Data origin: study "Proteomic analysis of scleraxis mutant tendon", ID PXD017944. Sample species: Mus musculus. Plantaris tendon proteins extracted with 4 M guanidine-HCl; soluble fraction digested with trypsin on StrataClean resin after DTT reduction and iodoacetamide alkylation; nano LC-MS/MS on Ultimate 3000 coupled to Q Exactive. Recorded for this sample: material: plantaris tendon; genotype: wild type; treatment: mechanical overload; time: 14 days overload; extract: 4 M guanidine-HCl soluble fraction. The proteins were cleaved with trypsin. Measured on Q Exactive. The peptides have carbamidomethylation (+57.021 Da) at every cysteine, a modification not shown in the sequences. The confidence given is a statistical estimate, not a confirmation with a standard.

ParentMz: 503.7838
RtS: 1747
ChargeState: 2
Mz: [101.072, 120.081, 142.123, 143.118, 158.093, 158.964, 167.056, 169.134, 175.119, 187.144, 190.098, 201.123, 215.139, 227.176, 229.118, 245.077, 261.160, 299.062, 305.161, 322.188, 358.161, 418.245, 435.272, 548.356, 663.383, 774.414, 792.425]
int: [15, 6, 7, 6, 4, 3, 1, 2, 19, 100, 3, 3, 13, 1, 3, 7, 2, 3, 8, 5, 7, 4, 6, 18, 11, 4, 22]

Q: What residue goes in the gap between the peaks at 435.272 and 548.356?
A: A gap of 113.084 fits leucine or isoleucine (L/I), residue mass 113.084.

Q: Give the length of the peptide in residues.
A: Residue count: 8.

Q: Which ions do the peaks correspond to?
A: 175.119: y1 +R; 322.188: y2 +F; 435.272: y3 +L; 548.356: y4 +I; 663.383: y5 +D; 792.425: y6 +E; 215.139: b2 +TL; 158.093: y1-NH3; 305.161: y2-NH3; 418.245: y3-NH3; 774.414: y6-H2O; 187.144: a2; 201.123: internal DI-CO; 227.176: internal IL; 229.118: internal DI; 245.077: internal ED; 261.160: internal LF; 358.161: internal LED; 120.081: imm(F)

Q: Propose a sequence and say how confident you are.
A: TLEDILFR (0.99)